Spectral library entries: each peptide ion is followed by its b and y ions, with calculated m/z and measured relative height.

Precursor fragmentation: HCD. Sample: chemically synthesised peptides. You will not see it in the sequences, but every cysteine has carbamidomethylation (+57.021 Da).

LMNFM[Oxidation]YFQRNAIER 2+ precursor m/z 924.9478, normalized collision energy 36
175.12   999 [y1]
245.13   302 [b2]
304.16   78 [y2]
359.17   394 [b3]
417.25   64 [y3]
488.28   82 [y4]
506.24   55 [b4]
598.81   90 [y9++]
602.33   205 [y5]

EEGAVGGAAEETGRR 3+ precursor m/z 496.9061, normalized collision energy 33
175.12   42 [y1]
245.15   11 [y4++]
259.09   29 [b2]
309.67   22 [y5++]
316.11   14 [b3]
331.22   1 [y2]
374.19   7 [y6++]
387.15   9 [b4]
388.24   4 [y3]
409.71   23 [y7++]
445.23   23 [y8++]
473.74   106 [y9++]
486.22   1 [b5]
489.29   18 [y4]
502.25   999 [y10++]
551.78   404 [y11++]
587.30   52 [y12++]
615.81   328 [y13++]
618.33   10 [y5]
680.33   22 [y14++]
747.37   5 [y6]
818.41   4 [y7]
889.45   1 [y8]
946.47   5 [y9]
1003.49   5 [y10]

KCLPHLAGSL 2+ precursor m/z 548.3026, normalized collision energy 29
110.07   58 [imm H]
132.10   194 [y1]
219.13   287 [y2]
276.16   138 [y3]
289.13   170 [b2]
318.67   696 [b5++]
347.19   140 [y4]
375.21   596 [b6++]
402.22   549 [b3]
410.73   597 [b7++]
439.24   470 [b8++]
460.28   190 [y5]
482.76   588 [b9++]
484.26   51 [y9++]
499.27   57 [b4]
597.34   212 [y6]
636.33   562 [b5]
694.39   999 [y7]
749.41   384 [b6]
807.47   411 [y8]
820.45   203 [b7]
877.47   148 [b8]
964.50   103 [b9]
967.50   648 [y9]

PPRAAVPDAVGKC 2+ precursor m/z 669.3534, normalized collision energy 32
179.05   388 [y1]
296.68   28 [b6++]
307.14   346 [y2]
345.21   17 [b7++]
351.21   55 [b3]
364.16   710 [y3]
402.72   211 [b8++]
422.25   21 [b4]
438.24   447 [b9++]
463.23   124 [y4]
487.77   113 [b10++]
493.29   75 [b5]
516.29   63 [b11++]
534.27   213 [y5]
572.30   35 [y11++]
580.33   370 [b12++]
592.36   568 [b6]
620.83   100 [y12++]
649.30   16 [y6]
689.41   26 [b7]
746.35   221 [y7]
804.44   682 [b8]
845.42   29 [y8]
875.47   695 [b9]
974.54   999 [b10]
1031.56   622 [b11]
1143.59   14 [y11]
1159.66   88 [b12]
1240.65   35 [y12]

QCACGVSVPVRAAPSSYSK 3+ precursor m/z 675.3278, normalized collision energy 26
147.11   62 [y1]
199.11   35 [y3++]
234.14   93 [y2]
289.10   178 [b2]
360.13   199 [b3]
397.21   19 [y3]
483.75   27 [y9++]
571.27   47 [y5]
581.81   464 [y11++]
631.35   169 [y12++]
668.33   93 [y6]
674.86   999 [y13++]
724.40   163 [y14++]
752.91   899 [y15++]
832.92   473 [y16++]
868.44   502 [y17++]
948.46   66 [y18++]
1162.62   40 [y11]

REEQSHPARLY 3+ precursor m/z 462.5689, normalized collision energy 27
182.08   24 [y1]
272.13   8 [b4++]
286.15   8 [b2]
295.17   5 [y2]
310.18   298 [y5++]
315.65   7 [b5++]
378.71   44 [y6++]
384.18   251 [b6++]
415.19   35 [b3]
422.23   8 [y7++]
432.70   3 [b7++]
451.27   5 [y3]
468.22   6 [b8++]
486.26   8 [y8++]
522.30   61 [y4]
543.25   80 [b4]
546.27   10 [b9++]
550.78   8 [y9++]
602.81   6 [b10++]
615.30   12 [y10++]
619.36   999 [y5]
630.28   331 [b5]
756.42   20 [y6]
767.34   125 [b6]
843.45   9 [y7]

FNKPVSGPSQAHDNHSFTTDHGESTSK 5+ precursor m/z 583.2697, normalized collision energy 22
147.11   126 [y1]
262.12   778 [b2]
293.67   162 [b5++]
337.19   175 [b6++]
365.70   377 [b7++]
373.18   547 [y7++]
390.21   347 [b3]
414.22   85 [b8++]
422.22   89 [y4]
430.69   60 [y8++]
457.74   148 [b9++]
478.55   71 [y13+++]
516.56   999 [y14+++]
521.77   80 [b10++]
531.74   296 [y10++]
539.59   462 [b15+++]
551.27   103 [y5]
557.29   88 [b11++]
568.60   488 [b16+++]
586.33   277 [b5]
600.59   532 [y16+++]
605.27   728 [y11++]
608.29   473 [y6]
624.27   775 [y17+++]
625.82   81 [b12++]
648.79   486 [y12++]
666.96   393 [y18+++]
673.37   301 [b6]
683.33   606 [b13++]
695.97   654 [y19+++]
723.33   220 [b20+++]
728.32   951 [y20+++]
730.39   463 [b7]
747.32   562 [y21+++]
776.34   740 [y22+++]
808.88   120 [b15++]
809.36   115 [y23+++]
841.71   271 [y24+++]

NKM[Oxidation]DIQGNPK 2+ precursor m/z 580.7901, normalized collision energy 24
147.11   164 [y1]
243.15   594 [b2]
244.17   582 [y2]
358.21   71 [y3]
390.18   154 [b3]
415.23   275 [y4]
505.21   176 [b4]
523.77   538 [y9++]
543.29   349 [y5]
618.29   196 [b5]
656.37   227 [y6]
746.35   103 [b6]
771.40   488 [y7]
918.43   999 [y8]

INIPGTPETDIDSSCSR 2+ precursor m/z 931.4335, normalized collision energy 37
175.12   60 [y1]
228.13   999 [b2]
262.15   35 [y2]
341.22   68 [b3]
422.18   31 [y3]
509.21   67 [y4]
596.25   619 [y5]
633.77   192 [y11++]
684.29   24 [y12++]
711.27   217 [y6]
761.33   70 [y14++]
824.36   365 [y7]
939.38   153 [y8]
1040.43   327 [y9]
1169.47   127 [y10]
1266.53   706 [y11]
1367.57   38 [y12]
1424.60   120 [y13]
1521.65   368 [y14]
1634.73   4 [y15]